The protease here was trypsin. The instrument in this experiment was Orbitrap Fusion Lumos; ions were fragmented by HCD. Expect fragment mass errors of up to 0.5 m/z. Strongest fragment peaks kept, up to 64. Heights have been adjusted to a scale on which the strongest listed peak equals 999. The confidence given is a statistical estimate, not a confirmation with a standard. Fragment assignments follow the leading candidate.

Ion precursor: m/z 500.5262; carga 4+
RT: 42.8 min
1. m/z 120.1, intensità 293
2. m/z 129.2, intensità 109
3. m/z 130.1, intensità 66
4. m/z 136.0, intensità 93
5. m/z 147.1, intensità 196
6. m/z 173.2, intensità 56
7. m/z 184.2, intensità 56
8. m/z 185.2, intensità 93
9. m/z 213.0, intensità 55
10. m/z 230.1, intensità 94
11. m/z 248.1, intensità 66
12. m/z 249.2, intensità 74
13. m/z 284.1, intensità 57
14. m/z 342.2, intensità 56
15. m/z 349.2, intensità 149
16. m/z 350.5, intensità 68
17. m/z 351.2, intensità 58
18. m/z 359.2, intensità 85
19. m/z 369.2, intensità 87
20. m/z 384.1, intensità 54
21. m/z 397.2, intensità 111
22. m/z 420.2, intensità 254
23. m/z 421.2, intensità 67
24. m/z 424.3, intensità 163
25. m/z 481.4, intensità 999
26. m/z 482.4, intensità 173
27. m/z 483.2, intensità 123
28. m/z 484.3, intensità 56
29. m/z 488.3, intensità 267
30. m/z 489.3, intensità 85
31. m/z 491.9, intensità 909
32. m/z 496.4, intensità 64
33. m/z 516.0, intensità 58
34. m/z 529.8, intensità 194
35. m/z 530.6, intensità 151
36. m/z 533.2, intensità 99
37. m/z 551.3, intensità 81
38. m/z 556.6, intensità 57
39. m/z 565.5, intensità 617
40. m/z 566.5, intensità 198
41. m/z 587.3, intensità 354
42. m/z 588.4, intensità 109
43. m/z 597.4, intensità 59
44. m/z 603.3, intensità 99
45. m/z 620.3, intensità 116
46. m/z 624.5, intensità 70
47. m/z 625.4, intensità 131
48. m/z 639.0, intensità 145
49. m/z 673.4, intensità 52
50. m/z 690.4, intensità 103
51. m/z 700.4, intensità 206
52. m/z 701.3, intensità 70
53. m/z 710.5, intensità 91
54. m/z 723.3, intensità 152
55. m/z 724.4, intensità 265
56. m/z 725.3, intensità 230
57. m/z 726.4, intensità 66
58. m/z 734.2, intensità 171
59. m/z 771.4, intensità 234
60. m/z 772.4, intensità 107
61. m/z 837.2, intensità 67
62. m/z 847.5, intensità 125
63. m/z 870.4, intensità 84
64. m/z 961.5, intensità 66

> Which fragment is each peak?
| m/z | ion |
|---|---|
| 147.1 | y1 |
| 248.1 | y2 |
| 349.2 | y3 |
| 420.2 | y4 |
| 533.2 | y5 |
| 620.3 | y6 |
| 723.3 | y7 |
| 870.4 | y8 |
| 597.4 | b5 |
| 710.5 | b6 |
| 847.5 | b7 |
| 424.3 | b7(2+) |
| 961.5 | b8 |
| 481.4 | b8(2+) |
| 529.8 | b9(2+) |
| 565.5 | b10(2+) |
| 639.0 | b11(2+) |
| 690.4 | b12(2+) |
| 230.1 | y2-H2O |
| 603.3 | y6-NH3 |
| 120.1 | F immonium |
| 421.2 | y4 M+1 |

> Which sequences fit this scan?
VRVELLHNPAFCSLATTK
Confidence: almost certain, 99%

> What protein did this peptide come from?
Complement C3 (C3, P01024), residues 862 to 879.